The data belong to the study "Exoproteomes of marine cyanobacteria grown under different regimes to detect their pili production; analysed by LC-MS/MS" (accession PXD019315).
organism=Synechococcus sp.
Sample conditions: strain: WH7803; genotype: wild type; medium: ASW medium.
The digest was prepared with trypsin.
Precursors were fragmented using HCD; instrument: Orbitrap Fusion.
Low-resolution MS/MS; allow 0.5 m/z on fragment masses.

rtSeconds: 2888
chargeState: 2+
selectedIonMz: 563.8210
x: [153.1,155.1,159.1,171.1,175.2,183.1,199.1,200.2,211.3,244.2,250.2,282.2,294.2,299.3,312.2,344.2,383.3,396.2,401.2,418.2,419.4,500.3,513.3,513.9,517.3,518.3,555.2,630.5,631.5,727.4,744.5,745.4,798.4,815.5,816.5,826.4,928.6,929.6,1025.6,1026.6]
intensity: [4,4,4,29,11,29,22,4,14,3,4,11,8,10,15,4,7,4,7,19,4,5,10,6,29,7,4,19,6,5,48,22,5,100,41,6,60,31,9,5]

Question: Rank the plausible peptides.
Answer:
1. TPLANLVGWR [99%]

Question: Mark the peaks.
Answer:
immonium W: 159.1
a2: 171.1
y1: 175.2
b2: 199.1
b3-H2O: 294.2
b3: 312.2
y2-NH3: 344.2
b4: 383.3
y3-NH3: 401.2
y3: 418.2
y3 isotope: 419.4
y4-NH3: 500.3
y9++: 513.3
y4: 517.3
y4 isotope: 518.3
y5: 630.5
y5 isotope: 631.5
y6-NH3: 727.4
y6: 744.5
y6 isotope: 745.4
y7-NH3: 798.4
y7: 815.5
y7 isotope: 816.5
y8: 928.6
y8 isotope: 929.6
y9: 1025.6
y9 isotope: 1026.6

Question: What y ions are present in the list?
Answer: y1, y3, y4, y5, y6, y7, y8 and y9.

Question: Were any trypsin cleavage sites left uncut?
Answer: No site was missed.

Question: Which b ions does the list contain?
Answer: b2, b3 and b4.